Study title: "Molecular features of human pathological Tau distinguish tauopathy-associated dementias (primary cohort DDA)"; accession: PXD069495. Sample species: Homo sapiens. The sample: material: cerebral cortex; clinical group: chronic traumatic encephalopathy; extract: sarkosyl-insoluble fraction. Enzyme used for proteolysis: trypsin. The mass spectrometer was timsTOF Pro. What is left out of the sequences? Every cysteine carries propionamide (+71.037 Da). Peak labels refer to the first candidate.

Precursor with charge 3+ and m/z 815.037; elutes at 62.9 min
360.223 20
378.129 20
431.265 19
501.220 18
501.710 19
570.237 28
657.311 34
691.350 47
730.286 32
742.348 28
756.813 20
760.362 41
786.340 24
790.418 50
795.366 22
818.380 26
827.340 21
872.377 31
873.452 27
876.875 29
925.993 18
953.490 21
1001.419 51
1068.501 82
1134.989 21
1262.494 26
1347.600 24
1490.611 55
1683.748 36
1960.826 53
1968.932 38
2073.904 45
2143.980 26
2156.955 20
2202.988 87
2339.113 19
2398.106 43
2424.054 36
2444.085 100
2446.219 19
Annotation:
360.223	y3
431.265	y4
691.350	y6
790.418	y7
953.490	y8
1068.501	y9
872.377	b8
1001.419	b9
501.220	b9^2
1262.494	b11
1490.611	b13
827.340	b14^2
876.875	b15^2
Peptide candidates:
* LRGDDEEGECSIDYVEMAVNK [0.90]
Modifications: only the fixed ones
Chemical formula: C100H159N27O40S2
Calculated mass: 2442.0679 Da
Intensity explained: 34%
Backbone bonds with an ion: 9 of 20
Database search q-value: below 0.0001
Measured neutral mass: 2442.089 Da
Order not fixed by the main ion series: L1-G8, C10-S11, E16-M17, V19-K21